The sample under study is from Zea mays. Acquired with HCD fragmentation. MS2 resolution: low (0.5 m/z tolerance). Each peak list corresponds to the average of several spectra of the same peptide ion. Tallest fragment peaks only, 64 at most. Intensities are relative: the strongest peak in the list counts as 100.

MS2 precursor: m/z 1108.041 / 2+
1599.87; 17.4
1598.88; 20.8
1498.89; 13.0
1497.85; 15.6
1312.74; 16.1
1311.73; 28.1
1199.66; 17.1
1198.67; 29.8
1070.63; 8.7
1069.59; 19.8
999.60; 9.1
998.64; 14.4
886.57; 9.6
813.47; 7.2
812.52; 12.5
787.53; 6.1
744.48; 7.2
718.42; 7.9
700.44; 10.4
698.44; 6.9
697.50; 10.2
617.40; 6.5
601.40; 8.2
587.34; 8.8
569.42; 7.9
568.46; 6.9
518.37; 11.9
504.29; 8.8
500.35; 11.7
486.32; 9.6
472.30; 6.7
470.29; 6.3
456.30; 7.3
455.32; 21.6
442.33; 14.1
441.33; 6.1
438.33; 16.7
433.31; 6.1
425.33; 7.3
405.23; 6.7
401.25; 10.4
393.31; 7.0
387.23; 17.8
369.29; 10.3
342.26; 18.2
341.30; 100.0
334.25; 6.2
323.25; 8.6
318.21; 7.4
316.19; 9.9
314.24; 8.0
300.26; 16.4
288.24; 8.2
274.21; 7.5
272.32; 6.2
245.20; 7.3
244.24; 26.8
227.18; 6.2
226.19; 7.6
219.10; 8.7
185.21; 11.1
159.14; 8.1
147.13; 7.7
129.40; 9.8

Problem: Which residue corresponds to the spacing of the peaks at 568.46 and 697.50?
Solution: That is a gap of 129.04, so it matches glutamate (E) (residue mass 129.04).

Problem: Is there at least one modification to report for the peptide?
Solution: Modifications to report: none.

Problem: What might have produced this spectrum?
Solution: LADSMVTWIEAWDELNPPK
Confidence: 99%

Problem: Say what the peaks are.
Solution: {"147.13": "y1", "159.14": "Imm-W", "185.21": "b2", "226.19": "y2-H2O", "244.24": "y2", "272.32": "a3", "300.26": "b3", "323.25": "y3-H2O", "341.30": "y3", "369.29": "b4-H2O", "387.23": "b4", "438.33": "y4-NH3", "455.32": "y4", "456.30": "y4 isotope", "500.35": "b5-H2O", "518.37": "b5", "568.46": "y5", "617.40": "b6", "697.50": "y6", "700.44": "b7-H2O", "718.42": "b7", "812.52": "y7", "813.47": "y7 isotope", "886.57": "b8-H2O", "998.64": "y8", "1069.59": "y9", "1070.63": "y9 isotope", "1198.67": "y10", "1311.73": "y11", "1312.74": "y11 isotope", "1497.85": "y12", "1498.89": "y12 isotope", "1598.88": "y13", "1599.87": "y13 isotope"}